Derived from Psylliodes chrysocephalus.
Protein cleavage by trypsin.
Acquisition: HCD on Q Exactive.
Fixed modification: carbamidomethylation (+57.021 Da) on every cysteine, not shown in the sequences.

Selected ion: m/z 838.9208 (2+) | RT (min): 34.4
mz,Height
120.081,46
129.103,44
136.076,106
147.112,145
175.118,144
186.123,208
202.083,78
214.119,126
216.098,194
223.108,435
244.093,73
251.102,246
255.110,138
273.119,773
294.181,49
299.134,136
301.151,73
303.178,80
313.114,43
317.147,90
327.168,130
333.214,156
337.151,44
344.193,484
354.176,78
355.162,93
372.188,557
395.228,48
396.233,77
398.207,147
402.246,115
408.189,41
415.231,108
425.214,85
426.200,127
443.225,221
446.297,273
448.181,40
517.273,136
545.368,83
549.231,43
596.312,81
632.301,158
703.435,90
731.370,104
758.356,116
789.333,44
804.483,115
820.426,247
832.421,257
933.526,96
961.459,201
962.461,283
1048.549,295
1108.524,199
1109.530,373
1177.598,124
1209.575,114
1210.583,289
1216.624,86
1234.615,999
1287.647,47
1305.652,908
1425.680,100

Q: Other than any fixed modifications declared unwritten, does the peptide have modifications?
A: The answer is no.

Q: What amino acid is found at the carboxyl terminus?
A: Lysine, written K.

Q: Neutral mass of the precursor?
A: Neutral mass = 2 × (m/z − 1.00728) = 1675.827 Da.

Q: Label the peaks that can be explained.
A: 147.112 (y1), 333.214 (y3), 446.297 (y4), 545.368 (y5), 703.435 (y7), 804.483 (y8), 933.526 (y9), 1048.549 (y10), 1177.598 (y11), 1234.615 (y12), 1305.652 (y13), 273.119 (b3), 372.188 (b4), 443.225 (b5), 129.103 (y1-H2O), 1287.647 (y13-H2O), 255.110 (b3-H2O), 354.176 (b4-H2O), 355.162 (b4-NH3), 425.214 (b5-H2O), 426.200 (b5-NH3), 344.193 (a4), 415.231 (a5), 186.123 (NV-CO internal), 202.083 (SN internal), 214.119 (NV internal), 301.151 (SNV internal)

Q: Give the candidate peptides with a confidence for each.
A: ASNVAGEDETSAVLSVK
ID confidence: confident

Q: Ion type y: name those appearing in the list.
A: y1, y3, y4, y5, y7, y8, y9, y10, y11, y12 and y13.

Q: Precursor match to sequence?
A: The mass error is +0.4 ppm, as the calculated m/z is 838.9205.